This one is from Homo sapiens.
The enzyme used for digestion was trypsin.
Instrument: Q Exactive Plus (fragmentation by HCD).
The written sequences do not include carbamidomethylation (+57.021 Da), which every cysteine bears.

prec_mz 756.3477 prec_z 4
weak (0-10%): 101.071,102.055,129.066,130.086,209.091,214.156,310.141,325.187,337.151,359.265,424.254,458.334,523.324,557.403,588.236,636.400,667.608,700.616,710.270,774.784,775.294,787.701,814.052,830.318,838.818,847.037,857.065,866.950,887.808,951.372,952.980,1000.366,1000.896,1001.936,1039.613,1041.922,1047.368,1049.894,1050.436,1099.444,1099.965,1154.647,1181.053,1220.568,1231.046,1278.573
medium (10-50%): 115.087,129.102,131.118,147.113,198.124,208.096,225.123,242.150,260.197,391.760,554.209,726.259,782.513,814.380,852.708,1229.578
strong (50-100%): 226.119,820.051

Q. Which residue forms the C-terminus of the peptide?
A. K = lysine.

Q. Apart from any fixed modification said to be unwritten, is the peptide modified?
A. Yes, the peptide carries phosphorylation on S13.

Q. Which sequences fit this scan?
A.
1. IQPQPPDEDGDHS(ph)DKEDEQPQVVVLK, confident

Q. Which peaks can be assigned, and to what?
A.
101.071 Q immonium
102.055 E immonium
129.102 y1-H2O
130.086 y1-NH3
147.113 y1
214.156 a2
225.123 b2-NH3
242.150 b2
260.197 y2
310.141 int PPD
325.187 int PQV
359.265 y3
391.760 y7++
424.254 int PQVV
458.334 y4
523.324 int PQVVV
554.209 int PPDED
557.403 y5
782.513 y7
852.708 y22+++
866.950 y15-H3PO4++
952.980 y17-H3PO4++
1039.613 y9
1154.647 y10
1181.053 y21-H3PO4++
1229.578 y22-H3PO4++

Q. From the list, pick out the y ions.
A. y1, y2, y3, y4, y5, y7, y9, y10 and y22.

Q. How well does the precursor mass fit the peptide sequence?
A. We calculate m/z 756.3474, so the error is +0.4 ppm.